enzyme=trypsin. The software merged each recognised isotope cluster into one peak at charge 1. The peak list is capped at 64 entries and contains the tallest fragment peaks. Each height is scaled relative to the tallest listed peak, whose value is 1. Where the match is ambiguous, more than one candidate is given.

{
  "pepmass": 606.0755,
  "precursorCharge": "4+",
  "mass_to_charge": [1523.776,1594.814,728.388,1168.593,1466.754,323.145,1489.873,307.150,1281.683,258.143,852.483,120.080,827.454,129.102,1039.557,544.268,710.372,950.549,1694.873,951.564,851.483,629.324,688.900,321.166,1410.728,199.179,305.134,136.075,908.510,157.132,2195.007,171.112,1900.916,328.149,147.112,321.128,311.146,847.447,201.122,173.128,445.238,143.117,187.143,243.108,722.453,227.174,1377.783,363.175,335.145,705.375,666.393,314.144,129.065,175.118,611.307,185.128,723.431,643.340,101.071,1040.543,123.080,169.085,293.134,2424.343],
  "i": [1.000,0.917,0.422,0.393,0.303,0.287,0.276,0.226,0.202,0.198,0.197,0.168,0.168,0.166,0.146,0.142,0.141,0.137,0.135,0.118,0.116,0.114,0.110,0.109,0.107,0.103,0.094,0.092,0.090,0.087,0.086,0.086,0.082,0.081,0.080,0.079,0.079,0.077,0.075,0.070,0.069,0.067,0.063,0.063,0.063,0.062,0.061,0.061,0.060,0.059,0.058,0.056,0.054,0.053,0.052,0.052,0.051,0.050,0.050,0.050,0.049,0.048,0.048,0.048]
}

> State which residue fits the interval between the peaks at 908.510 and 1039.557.
The residue matching the gap of 131.047 is methionine (M), residue mass 131.040.

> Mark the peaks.
175.118 (y1); 666.393 (y5); 908.510 (y7); 1039.557 (y8); 1168.593 (y9); 1281.683 (y10); 705.375 (y12(2+)); 1466.754 (y13); 1523.776 (y14); 1594.814 (y15); 847.447 (y16(2+)); 185.128 (b2); 629.324 (b6); 728.388 (b7); 827.454 (b8); 611.307 (b6-18); 710.372 (b7-18); 157.132 (a2); 101.071 (int. AG-28); 129.065 (int. AG); 143.117 (int. VA-28); 171.112 (int. VA); 173.128 (int. LS-28); 201.122 (int. LS); 243.108 (int. AGGG); 136.075 (immonium Y)

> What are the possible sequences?
AIKNDSVVAGGGAIEMELSKYLR
Confidence: high
Not ruled out: none

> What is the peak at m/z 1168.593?
At m/z 1168.593: y9, corresponding to the last 9 residues (EMELSKYLR), charge 1+.

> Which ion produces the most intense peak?
m/z 1523.776 is labelled y14, which refers to the last 14 residues (GGGAIEMELSKYLR), charge 1+.